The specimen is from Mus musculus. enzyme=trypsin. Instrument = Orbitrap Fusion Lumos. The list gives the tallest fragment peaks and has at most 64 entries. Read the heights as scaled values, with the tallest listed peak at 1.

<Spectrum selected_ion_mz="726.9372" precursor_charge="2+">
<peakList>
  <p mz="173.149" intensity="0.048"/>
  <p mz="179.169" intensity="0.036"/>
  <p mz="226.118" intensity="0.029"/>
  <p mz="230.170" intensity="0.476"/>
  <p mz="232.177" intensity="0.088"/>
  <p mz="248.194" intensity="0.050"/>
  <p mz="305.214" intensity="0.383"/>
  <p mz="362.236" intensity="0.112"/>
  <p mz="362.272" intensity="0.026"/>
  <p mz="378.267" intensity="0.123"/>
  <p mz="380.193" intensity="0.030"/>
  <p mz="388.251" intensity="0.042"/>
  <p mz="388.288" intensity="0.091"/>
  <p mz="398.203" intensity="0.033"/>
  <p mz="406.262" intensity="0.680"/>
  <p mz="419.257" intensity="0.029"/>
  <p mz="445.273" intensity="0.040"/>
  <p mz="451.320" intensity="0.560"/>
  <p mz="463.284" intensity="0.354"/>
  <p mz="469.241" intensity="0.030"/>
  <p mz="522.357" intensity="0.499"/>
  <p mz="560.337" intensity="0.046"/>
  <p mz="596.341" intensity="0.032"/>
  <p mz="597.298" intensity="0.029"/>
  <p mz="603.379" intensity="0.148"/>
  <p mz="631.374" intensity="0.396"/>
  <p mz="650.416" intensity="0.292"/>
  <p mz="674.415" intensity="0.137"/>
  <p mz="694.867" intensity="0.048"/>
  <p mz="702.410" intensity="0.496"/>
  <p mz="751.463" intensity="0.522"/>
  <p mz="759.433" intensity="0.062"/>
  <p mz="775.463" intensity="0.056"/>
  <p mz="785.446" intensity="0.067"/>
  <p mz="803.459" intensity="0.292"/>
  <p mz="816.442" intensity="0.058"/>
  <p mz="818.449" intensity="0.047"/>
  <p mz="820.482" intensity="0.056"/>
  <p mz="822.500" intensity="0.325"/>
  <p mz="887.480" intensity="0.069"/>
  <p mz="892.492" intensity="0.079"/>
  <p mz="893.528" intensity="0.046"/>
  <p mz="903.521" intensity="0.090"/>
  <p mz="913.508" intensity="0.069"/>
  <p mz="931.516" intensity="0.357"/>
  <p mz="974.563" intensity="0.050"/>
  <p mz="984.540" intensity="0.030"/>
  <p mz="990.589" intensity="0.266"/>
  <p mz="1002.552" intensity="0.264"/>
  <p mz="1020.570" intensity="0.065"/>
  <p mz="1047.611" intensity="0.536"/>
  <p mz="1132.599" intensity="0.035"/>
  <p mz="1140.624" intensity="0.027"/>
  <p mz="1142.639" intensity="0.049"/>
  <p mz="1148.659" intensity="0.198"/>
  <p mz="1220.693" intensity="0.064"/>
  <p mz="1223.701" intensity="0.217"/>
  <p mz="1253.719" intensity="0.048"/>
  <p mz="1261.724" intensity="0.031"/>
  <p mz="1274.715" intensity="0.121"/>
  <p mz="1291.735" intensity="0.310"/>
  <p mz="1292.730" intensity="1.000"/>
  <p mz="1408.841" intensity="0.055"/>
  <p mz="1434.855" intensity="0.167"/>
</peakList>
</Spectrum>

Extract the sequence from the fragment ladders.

The neutral mass is 1451.860 Da for the 2+ precursor at m/z 726.9372.

y ladder, read from the C-terminal end, beginning with water plus a proton (19.018):
y1 451.320: +432.302 = K(+304.21)
y2 522.357: +71.037 = A
y3 650.416: +128.059 = Q
y4 751.463: +101.047 = T
y5 822.500: +71.037 = A
y7 990.589: +168.089 = a gap, perhaps A + P
y8 1047.611: +57.022 = G
Going from the last y ion to the whole peptide (MH+): 405.26 = T with the terminal +304.21

b series, reading in from the N-terminus, initial value a proton (1.007):
b1 406.262: +405.255 = T with the terminal +304.21
b2 463.284: +57.022 = G
b3 560.337: +97.053 = P
b4 631.374: +71.037 = A
b5 702.410: +71.036 = A
b6 803.459: +101.049 = T
b7 931.516: +128.057 = Q
b8 1002.552: +71.036 = A
MH+ less water exceeds the last b ion by 432.30, corresponding to K(+304.21)

The sequence assigned to this spectrum is [TMTpro]-TGPAATQAK[TMTpro], and its computed mass is 1451.859 Da.

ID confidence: 0.99
What each peak is: internal GPA 226.118, whole tag 305.214, a1 378.267, b1 406.262, b2-H2O 445.273, y1 451.320, b2 463.284, internal PAATQ 469.241, y2 522.357, b3 560.337, a4 603.379, b4 631.374, y3 650.416, a5 674.415, b5 702.410, y4 751.463, a6 775.463, b6-H2O 785.446, b6 803.459, y5 822.500, a7 903.521, b7-H2O 913.508, b7 931.516, a8 974.563, b8-H2O 984.540, y7 990.589, b8 1002.552, y8 1047.611